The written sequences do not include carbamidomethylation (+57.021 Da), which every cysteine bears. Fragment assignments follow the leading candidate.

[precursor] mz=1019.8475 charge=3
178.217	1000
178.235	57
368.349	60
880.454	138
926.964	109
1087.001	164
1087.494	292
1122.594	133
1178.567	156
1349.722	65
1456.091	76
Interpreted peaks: 880.454: y8, 1122.594: y9, 1178.567: b11, 1349.722: y11
Top hit: [Gln->pyro-Glu]-QLASEDISHITPTQGFNIK[GG]SVQSQGFK
Estimated probability: 60%
Neutral mass: 3056.521 Da

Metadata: Taxon: Homo sapiens. Experimental condition: strain: HEK293T; material: cells; genotype: mysterin RING finger and RZ finger mutant (H4014N/H4509A) overexpression; extract: K-ε-GG ubiquitin remnant peptide enrichment. Protease used: trypsin. The peptide ions were fragmented by HCD; the mass spectrometer was Orbitrap Fusion Lumos.